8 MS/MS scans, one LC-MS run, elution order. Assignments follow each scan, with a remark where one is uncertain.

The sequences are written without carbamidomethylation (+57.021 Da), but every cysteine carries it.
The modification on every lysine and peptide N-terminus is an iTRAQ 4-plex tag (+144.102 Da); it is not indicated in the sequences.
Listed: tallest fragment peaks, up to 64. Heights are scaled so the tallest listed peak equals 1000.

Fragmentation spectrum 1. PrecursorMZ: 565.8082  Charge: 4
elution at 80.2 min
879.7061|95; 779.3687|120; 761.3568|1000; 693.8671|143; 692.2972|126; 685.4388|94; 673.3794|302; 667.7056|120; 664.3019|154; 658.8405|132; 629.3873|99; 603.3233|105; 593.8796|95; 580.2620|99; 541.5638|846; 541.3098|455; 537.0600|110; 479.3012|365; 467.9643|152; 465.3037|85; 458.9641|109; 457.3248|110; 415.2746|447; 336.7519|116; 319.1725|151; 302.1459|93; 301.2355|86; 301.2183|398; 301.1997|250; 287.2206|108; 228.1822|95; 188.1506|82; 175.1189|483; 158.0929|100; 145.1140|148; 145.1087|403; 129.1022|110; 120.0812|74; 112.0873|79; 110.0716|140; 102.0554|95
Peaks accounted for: 175.1189 (y1+ +R), 319.1725 (y3+ +SG), 301.2183 (b3++ +AIK), 415.2746 (b5++ +VE), 479.3012 (b6++ +Q), 467.9643 (b9+++ +ATK), 158.0929 (y1-NH3+), 302.1459 (y3-NH3+), 664.3019 (y6-H3PO4+), 761.3568 (y7-H3PO4+), 603.3233 (y10-H3PO4++), 188.1506 (a1+), 301.2355 (a2+), 541.3098 (prec-H3PO4++++), 102.0554 (immonium E), 112.0873 (immonium R-NH3), 120.0812 (immonium F), 145.1087 (tag ion), 541.5638 (prec-H3PO4++++ isotope)
Hits:
* AIKVEQATKPS(+79.97)FESGR (50%)
* AIKVEQAT(+79.97)KPSFESGR (35%)
Precursor neutral mass: 2259.204 Da

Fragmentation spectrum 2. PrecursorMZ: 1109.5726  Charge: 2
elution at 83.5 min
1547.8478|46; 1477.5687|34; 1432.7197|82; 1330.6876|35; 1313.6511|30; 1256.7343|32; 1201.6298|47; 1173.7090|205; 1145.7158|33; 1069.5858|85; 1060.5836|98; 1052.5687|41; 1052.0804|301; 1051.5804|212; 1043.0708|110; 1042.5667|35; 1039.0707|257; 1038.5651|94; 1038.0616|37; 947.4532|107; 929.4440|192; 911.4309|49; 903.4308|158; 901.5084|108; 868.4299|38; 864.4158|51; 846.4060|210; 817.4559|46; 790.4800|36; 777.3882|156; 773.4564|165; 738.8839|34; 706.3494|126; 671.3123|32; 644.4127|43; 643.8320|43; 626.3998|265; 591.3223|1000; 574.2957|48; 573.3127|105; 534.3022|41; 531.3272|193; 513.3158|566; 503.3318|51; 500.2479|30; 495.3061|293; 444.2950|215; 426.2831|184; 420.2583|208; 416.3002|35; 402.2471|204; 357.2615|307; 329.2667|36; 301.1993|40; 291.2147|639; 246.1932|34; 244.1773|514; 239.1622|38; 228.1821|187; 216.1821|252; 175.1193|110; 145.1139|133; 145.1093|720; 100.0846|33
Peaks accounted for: 291.2147 (y1+ +K), 420.2583 (y2+ +E), 534.3022 (y3+ +N), 591.3223 (y4+ +G), 706.3494 (y5+ +D), 777.3882 (y6+ +A), 864.4158 (y7+ +S), 244.1773 (b1+ +V), 357.2615 (b2+ +I), 444.2950 (b3+ +S), 531.3272 (b4+ +S), 644.4127 (b5+ +I), 773.4564 (b6+ +E), 901.5084 (b7+ +Q), 1173.7090 (b8+ +K), 402.2471 (y2-H2O+), 573.3127 (y4-H2O+), 574.2957 (y4-NH3+), 846.4060 (y7-H2O+), 947.4532 (y8-H3PO4+), 738.8839 (y11-H3PO4++), 426.2831 (b3-H2O+), 513.3158 (b4-H2O+), 626.3998 (b5-H2O+), 1256.7343 (b9-H3PO4+), 216.1821 (a1+), 329.2667 (a2+), 416.3002 (a3+), 503.3318 (a4+), 1145.7158 (a8+), 1060.5836 (prec-H3PO4++), 145.1093 (tag ion)
Hits:
* VISSIEQKT(+79.97)SADGNEK (70%)
* VISSIEQKTS(+79.97)ADGNEK (30%)
Precursor neutral mass: 2217.131 Da

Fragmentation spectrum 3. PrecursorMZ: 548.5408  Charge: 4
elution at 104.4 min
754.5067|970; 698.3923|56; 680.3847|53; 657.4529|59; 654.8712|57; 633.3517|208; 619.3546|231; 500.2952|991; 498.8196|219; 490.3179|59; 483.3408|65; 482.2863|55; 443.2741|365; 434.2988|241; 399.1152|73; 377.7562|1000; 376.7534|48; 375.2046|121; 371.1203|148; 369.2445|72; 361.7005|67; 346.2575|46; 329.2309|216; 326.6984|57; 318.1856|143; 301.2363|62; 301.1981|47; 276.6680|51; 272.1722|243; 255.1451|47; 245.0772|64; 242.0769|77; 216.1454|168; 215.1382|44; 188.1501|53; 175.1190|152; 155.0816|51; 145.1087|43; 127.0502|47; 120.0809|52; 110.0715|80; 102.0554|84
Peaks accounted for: 175.1190 (y1+ +R), 272.1722 (y2+ +P), 657.4529 (y4+ +KL), 754.5067 (y5+ +P), 377.7562 (y5++), 434.2988 (y6++ +I), 498.8196 (y7++ +E), 216.1454 (b1+ +A), 329.2309 (b2+ +I), 443.2741 (b3+ +N), 500.2952 (b4+ +G), 698.3923 (b6+ +PT), 255.1451 (y2-NH3+), 369.2445 (y5-NH3++), 619.3546 (y10-H3PO4++), 654.8712 (y11-H3PO4++), 482.2863 (b4-H2O+), 680.3847 (b6-H2O+), 188.1501 (a1+), 301.2363 (a2+), 155.0816 (int(GP)), 245.0772 (int(DE)), 483.3408 (int(IPK)), 102.0554 (immonium E), 145.1087 (tag ion)
Hits:
* AINGPTSAS(+79.97)GDEIPKLPR (98%)
Chemical formula: C86[13C]6H156N25[15N]2O32P | Error: +2.4 ppm | Precursor neutral mass: 2190.134 Da

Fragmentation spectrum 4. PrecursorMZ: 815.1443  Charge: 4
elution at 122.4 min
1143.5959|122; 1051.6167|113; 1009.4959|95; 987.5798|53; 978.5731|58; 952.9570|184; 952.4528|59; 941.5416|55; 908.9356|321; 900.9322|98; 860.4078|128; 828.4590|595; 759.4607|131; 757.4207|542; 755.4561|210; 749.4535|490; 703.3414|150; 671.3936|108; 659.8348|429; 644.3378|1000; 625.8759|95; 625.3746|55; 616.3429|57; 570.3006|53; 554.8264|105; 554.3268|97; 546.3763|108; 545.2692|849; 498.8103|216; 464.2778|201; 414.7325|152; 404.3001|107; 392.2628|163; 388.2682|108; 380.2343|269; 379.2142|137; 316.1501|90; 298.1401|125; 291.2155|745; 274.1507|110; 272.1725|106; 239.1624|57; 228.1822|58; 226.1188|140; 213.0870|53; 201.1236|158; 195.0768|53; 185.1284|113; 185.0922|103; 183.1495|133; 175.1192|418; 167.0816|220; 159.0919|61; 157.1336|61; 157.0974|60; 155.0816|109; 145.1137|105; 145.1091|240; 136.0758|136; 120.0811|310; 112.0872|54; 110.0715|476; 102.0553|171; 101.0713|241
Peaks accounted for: 175.1192 (y1+ +R), 671.3936 (y6+), 274.1507 (b1+ +E), 545.2692 (b4+ +VGD), 644.3378 (b5+ +V), 757.4207 (b6+ +I), 828.4590 (b7+ +A), 941.5416 (b8+ +L), 1143.5959 (b10+ +SD), 659.8348 (y12-H3PO4++), 860.4078 (y17-H3PO4++), 908.9356 (y18-H3PO4++), 952.4528 (y19-H3PO4++), 616.3429 (a5+), 157.0974 (int(VG)), 157.1336 (int(IA-CO)), 167.0816 (int(SP-H2O)), 185.0922 (int(SP)), 185.1284 (int(IA)), 201.1236 (int(LS)), 298.1401 (int(LSD-H2O)), 316.1501 (int(LSD)), 101.0713 (immonium Q), 102.0553 (immonium E), 110.0715 (immonium H), 112.0872 (immonium R-NH3), 145.1091 (tag ion)
Hits:
* EVGDVIALSDISPSGAADHSQEPS(+79.97)PVGSRR (70%)
* EVGDVIALSDISPSGAADHS(+79.97)QEPSPVGSRR (15%)
Precursor neutral mass: 3256.548 Da

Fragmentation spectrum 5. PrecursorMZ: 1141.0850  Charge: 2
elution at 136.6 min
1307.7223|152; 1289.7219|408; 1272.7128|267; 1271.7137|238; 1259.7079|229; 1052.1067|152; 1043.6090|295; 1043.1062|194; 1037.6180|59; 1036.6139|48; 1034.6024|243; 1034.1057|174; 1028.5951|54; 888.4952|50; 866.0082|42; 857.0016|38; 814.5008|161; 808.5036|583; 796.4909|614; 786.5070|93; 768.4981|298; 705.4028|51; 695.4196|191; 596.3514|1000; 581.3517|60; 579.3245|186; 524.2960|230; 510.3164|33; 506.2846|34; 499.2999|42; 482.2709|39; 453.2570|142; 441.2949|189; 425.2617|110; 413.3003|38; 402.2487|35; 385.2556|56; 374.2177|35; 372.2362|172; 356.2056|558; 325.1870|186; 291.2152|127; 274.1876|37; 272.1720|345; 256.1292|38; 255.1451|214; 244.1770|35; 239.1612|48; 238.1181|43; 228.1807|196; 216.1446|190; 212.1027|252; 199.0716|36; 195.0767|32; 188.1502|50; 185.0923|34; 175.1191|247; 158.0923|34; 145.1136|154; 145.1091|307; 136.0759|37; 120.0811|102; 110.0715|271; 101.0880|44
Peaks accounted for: 175.1191 (y1+ +R), 272.1720 (y2+ +P), 385.2556 (y3+ +L), 499.2999 (y4+ +N), 596.3514 (y5+ +P), 695.4196 (y6+ +V), 808.5036 (y7+ +L), 1036.6139 (y9+ +LD), 216.1446 (b1+ +A), 158.0923 (y1-NH3+), 255.1451 (y2-NH3+), 482.2709 (y4-NH3+), 579.3245 (y5-NH3+), 1289.7219 (y12-H3PO4+), 356.2056 (b3-H3PO4+), 453.2570 (b4-H3PO4+), 524.2960 (b5-H3PO4+), 796.4909 (b6-H3PO4+), 188.1502 (a1+), 185.0923 (int(PS)), 212.1027 (int(PN)), 325.1870 (int(PNL)), 441.2949 (int(PAK)), 145.1091 (tag ion), 1037.6180 (y9+ isotope)
Hits:
* AAS(+79.97)PAKPSS(+79.97)LDLVPNLPR (65%)
* AAS(+79.97)PAKPS(+79.97)SLDLVPNLPR (30%)
Precursor neutral mass: 2280.155 Da

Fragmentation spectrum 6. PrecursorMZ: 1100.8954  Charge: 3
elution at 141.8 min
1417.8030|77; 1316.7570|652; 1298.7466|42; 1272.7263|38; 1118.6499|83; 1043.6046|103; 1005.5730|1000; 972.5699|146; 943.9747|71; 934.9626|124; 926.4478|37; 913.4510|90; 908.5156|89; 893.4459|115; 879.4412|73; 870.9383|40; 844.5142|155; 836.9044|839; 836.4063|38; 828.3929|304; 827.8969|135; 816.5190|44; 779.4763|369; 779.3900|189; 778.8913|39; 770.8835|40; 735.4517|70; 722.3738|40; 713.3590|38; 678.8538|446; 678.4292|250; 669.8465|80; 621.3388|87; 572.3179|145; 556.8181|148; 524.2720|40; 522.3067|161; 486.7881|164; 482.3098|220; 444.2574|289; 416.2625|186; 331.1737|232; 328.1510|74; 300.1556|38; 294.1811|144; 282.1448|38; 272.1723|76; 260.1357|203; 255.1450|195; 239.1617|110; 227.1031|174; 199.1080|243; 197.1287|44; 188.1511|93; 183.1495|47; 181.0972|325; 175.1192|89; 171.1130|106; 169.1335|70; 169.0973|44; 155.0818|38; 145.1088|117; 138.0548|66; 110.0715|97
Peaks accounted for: 175.1192 (y1+ +R), 272.1723 (y2+ +P), 482.3098 (y4+ +PL), 678.4292 (y6+ +PV), 779.4763 (y7+ +T), 908.5156 (y8+ +E), 1005.5730 (y9+ +P), 1118.6499 (y10+ +L), 1316.7570 (y12+ +PT), 1417.8030 (y13+ +T), 260.1357 (b1+ +D), 331.1737 (b2+ +A), 444.2574 (b3+ +I), 572.3179 (b4+ +Q), 844.5142 (b5+ +K), 972.5699 (b6+ +Q), 486.7881 (b6++), 1043.6046 (b7+ +A), 522.3067 (b7++), 255.1450 (y2-NH3+), 1298.7466 (y12-H2O+), 556.8181 (b8-H3PO4++), 621.3388 (b9-H3PO4++), 678.8538 (b10-H3PO4++), 722.3738 (b11-H3PO4++), 779.3900 (b12-H3PO4++), 836.9044 (b13-H3PO4++), 893.4459 (b14-H3PO4++), 943.9747 (b15-H3PO4++), 416.2625 (a3+), 816.5190 (a5+), 169.1335 (int(PV-CO)), 171.1130 (int(TP-CO)), 181.0972 (int(TP-H2O)), 197.1287 (int(PV)), 199.1080 (int(TP)), 227.1031 (int(PE)), 282.1448 (int(TPT-H2O)), 294.1811 (int(PVP)), 300.1556 (int(TPT)), 328.1510 (int(PET)), 524.2720 (int(PETPV)), 145.1088 (tag ion)
Hits:
* DAIQKQAS(+79.97)EDSNDLTPTLPETPVPLPR (99%)
Chemical formula: C134[13C]6H231N36[15N]2O51P | Error: +3.4 ppm | Precursor neutral mass: 3299.664 Da

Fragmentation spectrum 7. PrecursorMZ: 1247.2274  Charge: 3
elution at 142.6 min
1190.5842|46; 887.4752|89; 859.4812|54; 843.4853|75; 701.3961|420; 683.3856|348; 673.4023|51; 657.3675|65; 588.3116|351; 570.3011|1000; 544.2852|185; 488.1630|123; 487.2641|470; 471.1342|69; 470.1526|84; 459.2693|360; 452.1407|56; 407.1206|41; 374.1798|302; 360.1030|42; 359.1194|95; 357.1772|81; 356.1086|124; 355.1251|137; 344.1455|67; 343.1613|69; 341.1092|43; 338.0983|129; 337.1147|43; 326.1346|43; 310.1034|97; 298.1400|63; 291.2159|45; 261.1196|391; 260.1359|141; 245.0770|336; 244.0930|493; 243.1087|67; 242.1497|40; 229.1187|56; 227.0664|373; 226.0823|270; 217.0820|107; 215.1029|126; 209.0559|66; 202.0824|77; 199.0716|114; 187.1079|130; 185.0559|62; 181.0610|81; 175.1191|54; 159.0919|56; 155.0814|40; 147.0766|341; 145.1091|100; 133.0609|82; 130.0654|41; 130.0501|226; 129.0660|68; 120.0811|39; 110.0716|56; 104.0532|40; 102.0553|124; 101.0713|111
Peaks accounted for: 147.0766 (y1+ +Q), 261.1196 (y2+ +N), 260.1359 (b1+ +D), 374.1798 (b2+ +N), 487.2641 (b3+ +L), 588.3116 (b4+ +T), 701.3961 (b5+ +L), 887.4752 (b6+ +W), 1190.5842 (b9+ +TSD), 129.0660 (y1-H2O+), 130.0501 (y1-NH3+), 243.1087 (y2-H2O+), 244.0930 (y2-NH3+), 488.1630 (y4-NH3+), 570.3011 (b4-H2O+), 683.3856 (b5-H2O+), 459.2693 (a3+), 673.4023 (a5+), 859.4812 (a6+), 187.1079 (int(DV-CO)), 215.1029 (int(DV)), 217.0820 (int(ED-CO)), 227.0664 (int(ED-H2O)), 229.1187 (int(VE)), 242.1497 (int(LQ)), 245.0770 (int(ED)), 326.1346 (int(DVE-H2O)), 341.1092 (int(DEN-H2O)), 343.1613 (int(QDV)), 344.1455 (int(DVE)), 357.1772 (int(LQD)), 359.1194 (int(DEN)), 101.0713 (immonium Q), 102.0553 (immonium E), 104.0532 (immonium M), 159.0919 (immonium W), 145.1091 (tag ion)
Hits:
* DNLTLWTSDMQGDGEEQNKEALQDVEDENQ (90%)
Chemical formula: C148[13C]6H239N41[15N]2O63S | Error: -2.1 ppm | Precursor neutral mass: 3738.660 Da

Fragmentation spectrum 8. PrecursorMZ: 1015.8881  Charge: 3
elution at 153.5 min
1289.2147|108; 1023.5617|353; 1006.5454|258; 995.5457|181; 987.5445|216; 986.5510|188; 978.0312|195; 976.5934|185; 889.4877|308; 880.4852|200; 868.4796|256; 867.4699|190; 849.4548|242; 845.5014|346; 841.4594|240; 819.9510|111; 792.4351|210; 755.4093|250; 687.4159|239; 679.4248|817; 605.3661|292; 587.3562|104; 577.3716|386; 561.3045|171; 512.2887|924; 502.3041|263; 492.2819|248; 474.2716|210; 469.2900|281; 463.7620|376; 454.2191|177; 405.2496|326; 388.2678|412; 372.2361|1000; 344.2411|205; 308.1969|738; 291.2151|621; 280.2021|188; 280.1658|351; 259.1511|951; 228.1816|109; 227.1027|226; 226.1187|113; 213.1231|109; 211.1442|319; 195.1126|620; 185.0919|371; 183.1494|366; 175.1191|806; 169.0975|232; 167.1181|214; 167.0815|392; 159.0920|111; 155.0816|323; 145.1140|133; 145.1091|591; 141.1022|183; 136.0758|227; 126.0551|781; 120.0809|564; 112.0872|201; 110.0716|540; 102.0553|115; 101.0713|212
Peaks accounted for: 175.1191 (y1+ +R), 463.7620 (y8++), 1023.5617 (y9+ +P), 512.2887 (y9++), 259.1511 (b1+ +N), 372.2361 (b2+ +L), 469.2900 (b3+ +P), 679.4248 (b5+ +PL), 976.5934 (b8+ +PSL), 1006.5454 (y9-NH3+), 792.4351 (y15-H3PO4++), 889.4877 (y17-H3PO4++), 845.5014 (b7-H2O+), 344.2411 (a2+), 308.1969 (int(LPP)), 405.2496 (int(PPLP)), 492.2819 (int(PPLPS)), 502.3041 (int(PPPPL)), 605.3661 (int(PPLPSL)), 112.0872 (immonium R-NH3), 145.1091 (tag ion)
Hits:
* NLPPLPSLPPPPPPLPSS(+79.97)PPPTSVNRR (85%)
Chemical formula: C134[13C]3H222N36[15N]O39P | Error: +3.0 ppm | Precursor neutral mass: 3044.642 Da

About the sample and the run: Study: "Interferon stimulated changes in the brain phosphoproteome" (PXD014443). Derived from Mus musculus. Digestion protease: trypsin. Instrument = Q Exactive.